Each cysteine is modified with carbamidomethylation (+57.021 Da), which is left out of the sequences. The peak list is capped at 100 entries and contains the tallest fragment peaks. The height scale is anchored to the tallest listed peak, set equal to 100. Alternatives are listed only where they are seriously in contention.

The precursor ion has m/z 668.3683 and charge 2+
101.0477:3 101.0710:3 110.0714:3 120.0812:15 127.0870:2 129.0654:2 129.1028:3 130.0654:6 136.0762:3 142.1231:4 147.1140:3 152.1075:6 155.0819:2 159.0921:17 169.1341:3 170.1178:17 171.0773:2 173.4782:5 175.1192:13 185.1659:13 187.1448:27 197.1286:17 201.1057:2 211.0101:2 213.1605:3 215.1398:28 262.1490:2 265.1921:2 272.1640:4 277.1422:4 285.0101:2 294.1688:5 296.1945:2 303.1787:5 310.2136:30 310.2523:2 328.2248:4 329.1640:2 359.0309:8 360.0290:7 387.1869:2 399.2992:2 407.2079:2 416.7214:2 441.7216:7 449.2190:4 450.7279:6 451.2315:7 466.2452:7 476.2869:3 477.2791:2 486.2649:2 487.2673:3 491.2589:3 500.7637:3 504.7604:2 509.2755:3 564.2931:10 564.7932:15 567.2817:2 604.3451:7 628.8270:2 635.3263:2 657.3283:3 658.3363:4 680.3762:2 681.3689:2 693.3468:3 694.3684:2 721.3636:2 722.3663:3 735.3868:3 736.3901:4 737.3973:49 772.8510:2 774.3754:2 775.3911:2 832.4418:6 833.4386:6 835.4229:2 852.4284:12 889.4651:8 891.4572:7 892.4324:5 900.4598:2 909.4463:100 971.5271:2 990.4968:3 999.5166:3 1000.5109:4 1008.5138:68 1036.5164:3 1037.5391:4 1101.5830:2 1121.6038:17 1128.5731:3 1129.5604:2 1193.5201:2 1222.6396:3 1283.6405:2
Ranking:
#1 LTIVGDGK[hydroxyisobutyryl]YGAR | 90%
Modifications: hydroxyisobutyrylation on K8
Calculated monoisotopic mass: 1334.7194 Da
Precursor mass error: +2.0 ppm
Matched intensity: 57%
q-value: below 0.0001
Measured neutral mass: 1334.722 Da
Residues the ladder does not order: G10-A11
Peak labels: 175.1192 = y1 | 303.1787 = y3 | 466.2452 = y4 | 680.3762 = y5 | 737.3973 = y6 | 852.4284 = y7 | 909.4463 = y8 | 1008.5138 = y9 | 504.7604 = y9^2 | 1121.6038 = y10 | 1222.6396 = y11 | 215.1398 = b2 | 328.2248 = b3 | 449.2190 = y4-17 | 990.4968 = y9-18 | 197.1286 = b2-18 | 310.2136 = b3-18 | 187.1448 = a2 | 101.0710 = int GA-28 | 129.0654 = int GA | 185.1659 = int IV-28 | 213.1605 = int IV | 272.1640 = int GK[hydroxyisobutyryl] | 387.1869 = int DGK[hydroxyisobutyryl] | 136.0762 = imm(Y)

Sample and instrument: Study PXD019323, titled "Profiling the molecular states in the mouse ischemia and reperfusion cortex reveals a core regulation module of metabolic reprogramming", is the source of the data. This one is from Mus musculus. Protein cleavage by trypsin. Measured on Q Exactive Plus (HCD).